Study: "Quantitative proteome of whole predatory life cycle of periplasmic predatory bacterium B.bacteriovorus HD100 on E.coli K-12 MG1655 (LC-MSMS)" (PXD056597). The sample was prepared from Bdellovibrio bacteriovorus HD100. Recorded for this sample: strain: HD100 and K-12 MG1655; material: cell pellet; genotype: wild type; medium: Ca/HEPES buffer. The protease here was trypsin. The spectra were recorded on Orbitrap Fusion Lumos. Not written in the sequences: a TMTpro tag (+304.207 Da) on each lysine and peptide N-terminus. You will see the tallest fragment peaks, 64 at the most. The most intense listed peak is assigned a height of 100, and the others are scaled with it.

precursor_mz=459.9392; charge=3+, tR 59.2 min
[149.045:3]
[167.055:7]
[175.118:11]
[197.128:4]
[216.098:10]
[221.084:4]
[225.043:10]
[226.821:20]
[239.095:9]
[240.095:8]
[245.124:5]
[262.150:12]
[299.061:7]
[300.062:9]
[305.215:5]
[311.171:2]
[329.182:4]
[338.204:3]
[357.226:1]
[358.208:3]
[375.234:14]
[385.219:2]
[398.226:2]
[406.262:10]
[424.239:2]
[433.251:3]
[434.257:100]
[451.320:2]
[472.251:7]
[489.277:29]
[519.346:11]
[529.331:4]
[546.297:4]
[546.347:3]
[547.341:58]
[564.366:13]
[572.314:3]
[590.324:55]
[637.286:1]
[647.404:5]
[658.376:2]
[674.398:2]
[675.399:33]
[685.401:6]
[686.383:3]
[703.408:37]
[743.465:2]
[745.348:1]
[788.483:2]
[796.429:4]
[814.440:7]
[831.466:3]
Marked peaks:
175.118 → y1
216.098 → int. TN
245.124 → y2-NH3
262.150 → y2
305.215 → whole tag
311.171 → int. LTN-H2O
329.182 → int. LTN
357.226 → y3-H2O
358.208 → y3-NH3
375.234 → y3
406.262 → a1
434.257 → b1
472.251 → y4-NH3
489.277 → y4
519.346 → a2
529.331 → b2-H2O
547.341 → b2
572.314 → y5-H2O
590.324 → y5
647.404 → a3
658.376 → b3-NH3
675.399 → b3
685.401 → y6-H2O
686.383 → y6-NH3
703.408 → y6
788.483 → b4
814.440 → y7-NH3
831.466 → y7
Sequence: EIQLTNISR, 99%
Formula: C53[13C]7H105N15[15N]2O19; Calculated mass: 1376.7948 Da; Precursor error: +0.7 ppm; Bonds covered: 8 of 8; Protein: Succinate dehydrogenase subunit B (sdhB, Q6MRP9); Position in protein: 232-240